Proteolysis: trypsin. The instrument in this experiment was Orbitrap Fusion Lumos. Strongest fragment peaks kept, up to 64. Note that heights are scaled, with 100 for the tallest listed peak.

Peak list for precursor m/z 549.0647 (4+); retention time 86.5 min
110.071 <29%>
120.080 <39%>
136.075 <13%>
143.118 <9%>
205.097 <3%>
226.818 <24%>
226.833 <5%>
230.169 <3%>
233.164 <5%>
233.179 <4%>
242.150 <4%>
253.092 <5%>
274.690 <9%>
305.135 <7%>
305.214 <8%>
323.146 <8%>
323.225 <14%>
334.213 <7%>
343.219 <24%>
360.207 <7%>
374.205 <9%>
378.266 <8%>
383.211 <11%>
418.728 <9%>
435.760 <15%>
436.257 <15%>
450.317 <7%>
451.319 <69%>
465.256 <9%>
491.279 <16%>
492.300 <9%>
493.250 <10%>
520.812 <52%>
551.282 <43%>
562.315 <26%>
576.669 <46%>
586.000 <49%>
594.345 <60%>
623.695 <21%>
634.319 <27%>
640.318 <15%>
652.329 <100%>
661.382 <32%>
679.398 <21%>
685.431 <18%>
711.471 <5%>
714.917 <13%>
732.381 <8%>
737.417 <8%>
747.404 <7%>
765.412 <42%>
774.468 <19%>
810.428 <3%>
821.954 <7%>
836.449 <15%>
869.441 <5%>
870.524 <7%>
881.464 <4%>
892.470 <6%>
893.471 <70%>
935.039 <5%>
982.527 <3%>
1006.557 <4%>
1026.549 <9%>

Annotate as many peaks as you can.
451.319 [y1 +K[TMTpro]] | 274.690 [y2++ +P] | 685.431 [y3 +H] | 343.219 [y3++] | 435.760 [y5++ +GQ] | 492.300 [y6++ +I] | 520.812 [y7++ +G] | 594.345 [y8++ +F] | 679.398 [y10++ +GI] | 714.917 [y11++ +A] | 436.257 [b1 +[TMTpro]-M] | 551.282 [b2 +D] | 652.329 [b3 +T] | 765.412 [b4 +L] | 836.449 [b5 +A] | 893.471 [b6 +G] | 1006.557 [b7 +I] | 634.319 [b3-H2O] | 747.404 [b4-H2O] | 737.417 [a4] | 205.097 [int. FG] | 242.150 [int. LAG] | 323.146 [int. GQH] | 110.071 [immonium H] | 120.080 [immonium F] | 305.214 [intact tag]

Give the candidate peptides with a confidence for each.
- [TMTpro]-MDTLAGIFGIGQHPK[TMTpro] [confident, 99%]

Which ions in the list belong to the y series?
y1, y2, y3, y5, y6, y7, y8, y10 and y11.